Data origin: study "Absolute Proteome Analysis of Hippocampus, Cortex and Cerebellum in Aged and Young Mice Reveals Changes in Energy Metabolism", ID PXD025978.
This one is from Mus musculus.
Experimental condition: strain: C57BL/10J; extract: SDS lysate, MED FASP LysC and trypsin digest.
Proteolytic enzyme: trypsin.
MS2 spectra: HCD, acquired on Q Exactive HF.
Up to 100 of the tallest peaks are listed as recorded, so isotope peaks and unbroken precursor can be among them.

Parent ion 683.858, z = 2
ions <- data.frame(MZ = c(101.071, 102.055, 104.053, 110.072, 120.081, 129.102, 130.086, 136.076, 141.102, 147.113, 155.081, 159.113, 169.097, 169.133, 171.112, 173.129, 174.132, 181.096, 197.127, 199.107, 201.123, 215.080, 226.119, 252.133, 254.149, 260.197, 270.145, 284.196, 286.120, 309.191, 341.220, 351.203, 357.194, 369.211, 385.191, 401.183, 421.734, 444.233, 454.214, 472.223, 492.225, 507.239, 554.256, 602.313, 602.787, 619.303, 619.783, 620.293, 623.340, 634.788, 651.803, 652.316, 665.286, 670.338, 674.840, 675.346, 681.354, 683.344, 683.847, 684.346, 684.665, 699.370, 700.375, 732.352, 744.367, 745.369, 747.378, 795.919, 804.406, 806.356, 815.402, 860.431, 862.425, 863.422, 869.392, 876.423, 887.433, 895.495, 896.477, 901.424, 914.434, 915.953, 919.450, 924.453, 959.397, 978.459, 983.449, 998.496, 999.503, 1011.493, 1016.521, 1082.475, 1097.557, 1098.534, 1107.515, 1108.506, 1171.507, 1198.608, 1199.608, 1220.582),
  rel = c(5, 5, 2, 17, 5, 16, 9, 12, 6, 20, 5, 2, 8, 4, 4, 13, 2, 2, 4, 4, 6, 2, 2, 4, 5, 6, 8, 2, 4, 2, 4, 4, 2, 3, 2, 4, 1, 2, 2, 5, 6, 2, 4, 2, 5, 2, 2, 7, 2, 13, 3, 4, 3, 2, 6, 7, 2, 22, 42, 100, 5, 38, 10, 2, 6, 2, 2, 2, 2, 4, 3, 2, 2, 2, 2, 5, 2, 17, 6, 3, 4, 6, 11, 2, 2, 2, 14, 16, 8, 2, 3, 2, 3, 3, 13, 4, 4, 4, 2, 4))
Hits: {"APTVCPVPPEQTK": 0.99}
Chemical formula: C60H99N15O19S; Calculated monoisotopic mass: 1365.6962 Da; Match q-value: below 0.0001; Protein's organism: Mus musculus
Assignments:
m/z 101.071: imm(Q)
m/z 102.055: imm(E)
m/z 129.102: y1-18
m/z 130.086: y1-17
m/z 141.102: a2
m/z 147.113: y1
m/z 169.097: b2
m/z 252.133: b3-18
m/z 270.145: b3
m/z 341.220: a4
m/z 351.203: b4-18
m/z 369.211: b4
m/z 401.183: int PTVC
m/z 454.214: b5-18
m/z 472.223: b5
m/z 602.313: y5
m/z 674.840: precursor-18(2+)
m/z 675.346: precursor-17(2+)
m/z 681.354: y6-18
m/z 699.370: y6
m/z 700.375: y6+i
m/z 747.378: b8-18
m/z 895.495: y8
m/z 998.496: y9
m/z 999.503: y9+i
m/z 1097.557: y10
m/z 1198.608: y11
m/z 1199.608: y11+i
m/z 1220.582: b12